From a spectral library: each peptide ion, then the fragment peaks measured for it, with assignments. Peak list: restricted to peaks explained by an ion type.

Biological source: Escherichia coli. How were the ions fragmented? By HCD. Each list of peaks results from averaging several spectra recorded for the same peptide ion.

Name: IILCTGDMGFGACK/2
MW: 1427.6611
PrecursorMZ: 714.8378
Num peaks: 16
104.054 7 imm M
120.081 40 imm F
129.102 25 y1-H2O
130.087 5 y1-NH3
147.113 11 y1
199.181 100 a2
227.176 55 b2
250.121 9 y2
378.180 16 y4
525.253 8 y5
582.270 18 y6
828.338 5 y8
885.358 15 y9
986.407 13 y10
1089.411 20 y11
1202.501 30 y12
Conf.: 99%

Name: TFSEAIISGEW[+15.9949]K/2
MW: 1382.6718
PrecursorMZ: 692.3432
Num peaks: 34
120.081 35 imm F
129.102 18 y1-H2O
130.086 8 y1-NH3
147.113 11 y1
157.133 12 int AI-CO
159.091 5 imm W
173.128 2 int IS-CO
185.128 6 int AI
189.087 4 int SE-CO
201.123 4 int IS
207.112 2 int FS-CO
217.081 9 int SE
221.128 100 a2
235.108 3 int FS
249.123 24 b2
270.108 3 int SEA-H2O
288.118 13 int SEA
318.144 7 b3-H2O
331.176 6 y2-H2O
332.124 2 int EW[+15.9949]
336.155 4 b3
349.187 14 y2
401.204 4 int SEAI
447.187 4 b4-H2O
476.177 3 int SGEW[+15.9949]
518.226 6 b5-H2O
535.251 12 y4
622.282 25 y5
717.358 2 y6-H2O
735.366 28 y6
848.449 16 y7
919.482 14 y8
1048.524 5 y9
1135.560 22 y10
Conf.: 99%

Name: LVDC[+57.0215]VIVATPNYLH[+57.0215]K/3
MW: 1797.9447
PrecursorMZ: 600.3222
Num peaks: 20
129.103 27 y1-H2O
130.088 6 y1-NH3
133.044 7 imm C(cam)
136.077 19 imm Y
147.114 13 y1
185.167 100 a2
323.185 12 y2-H2O
328.191 7 b3
341.193 31 y2
342.201 7 y2 13C
454.286 6 y3
470.225 5 b4-H2O
682.343 11 b6-H2O
700.367 16 b6
731.384 8 y5
811.419 8 y6-NH3
828.443 45 y6
929.494 15 y7
1000.528 26 y8
1099.596 19 y9
Conf.: 99%